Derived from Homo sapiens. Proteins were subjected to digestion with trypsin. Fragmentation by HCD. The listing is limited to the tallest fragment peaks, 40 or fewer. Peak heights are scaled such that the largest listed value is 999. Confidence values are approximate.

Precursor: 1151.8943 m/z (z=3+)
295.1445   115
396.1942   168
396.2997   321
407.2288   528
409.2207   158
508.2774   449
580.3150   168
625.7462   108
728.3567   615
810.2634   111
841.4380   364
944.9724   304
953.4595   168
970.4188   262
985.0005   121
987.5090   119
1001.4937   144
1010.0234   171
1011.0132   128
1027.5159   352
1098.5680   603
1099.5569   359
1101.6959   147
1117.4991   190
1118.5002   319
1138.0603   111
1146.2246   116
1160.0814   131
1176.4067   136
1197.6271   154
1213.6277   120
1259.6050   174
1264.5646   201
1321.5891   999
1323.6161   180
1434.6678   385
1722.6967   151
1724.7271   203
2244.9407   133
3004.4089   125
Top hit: ESPNITDRWILSFMQSLIGFFETEMAAYR selected as M+1, 90%
Modified residues: none
Molecular formula: C157H234N38O46S2
Share of listed intensity explained: 30%
Backbone bonds with an ion: 7 of 28
Source protein: Isoleucine--tRNA ligase, cytoplasmic (IARS1, P41252)
Species: Homo sapiens
Measured neutral mass: 3452.661 Da (M+1 peak)
Order not shown by the fragments: E1-S16, E22-A26, A27-R29
Explained peaks:
y3	409.2207
y8	970.4188
y9	1117.4991
y10	1264.5646
y11	1321.5891
y12	1434.6678
b16^2	953.4595
b17-17^2	1001.4937
b20-17^2	1160.0814
y9+i	1118.5002